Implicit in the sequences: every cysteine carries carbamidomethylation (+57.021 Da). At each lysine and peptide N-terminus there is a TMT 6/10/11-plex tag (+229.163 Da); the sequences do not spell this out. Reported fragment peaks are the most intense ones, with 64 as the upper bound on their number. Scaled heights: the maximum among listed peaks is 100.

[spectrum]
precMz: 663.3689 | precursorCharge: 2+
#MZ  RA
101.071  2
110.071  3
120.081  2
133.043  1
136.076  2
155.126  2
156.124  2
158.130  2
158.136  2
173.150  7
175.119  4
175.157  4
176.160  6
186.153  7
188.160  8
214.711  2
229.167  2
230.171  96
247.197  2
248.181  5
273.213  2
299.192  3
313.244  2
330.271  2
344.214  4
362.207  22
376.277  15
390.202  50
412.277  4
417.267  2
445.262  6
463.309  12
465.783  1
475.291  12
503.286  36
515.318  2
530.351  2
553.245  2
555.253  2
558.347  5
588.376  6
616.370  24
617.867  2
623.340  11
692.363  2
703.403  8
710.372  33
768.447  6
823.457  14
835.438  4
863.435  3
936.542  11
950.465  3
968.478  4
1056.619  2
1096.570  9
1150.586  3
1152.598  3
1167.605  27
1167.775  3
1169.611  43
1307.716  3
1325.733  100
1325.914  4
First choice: CLISCSK [firm, 99%]
PTMs: only the fixed ones
Monoisotopic mass: 1324.7249 Da
Cleavages seen: 6 of 6
Source protein: U3 small nucleolar RNA-associated protein 4 homolog (UTP4, Q969X6)
Measured neutral mass: 1324.723 Da
Assigned peaks: 376.28 (y1), 463.31 (y2), 623.34 (y3), 710.37 (y4), 823.46 (y5), 936.54 (y6), 390.20 (b1), 503.29 (b2), 616.37 (b3), 703.40 (b4), 863.44 (b5), 950.47 (b6), 692.36 (y4-H2O), 362.21 (a1), 475.29 (a2), 588.38 (a3), 835.44 (a5), 1325.73 (precursor), 133.04 (imm. C(cam)), 230.17 (cleaved tag)

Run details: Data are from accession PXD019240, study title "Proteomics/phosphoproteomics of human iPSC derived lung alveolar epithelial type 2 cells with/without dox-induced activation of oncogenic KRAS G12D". In terms of species, the sample is from Homo sapiens. Experimental condition: strain: iPSC line with NKX2-1 GFP and SFTPC tdTomato reporters; material: iPSC-derived alveolar epithelial type 2 cells; genotype: doxycycline-inducible KRAS G12D in AAVS1; extract: whole proteome; tmt mix: doxycycline vs vehicle. The digestion used trypsin. Analysis was carried out on Q Exactive HF-X. The software merged each recognised isotope cluster into one peak at charge 1.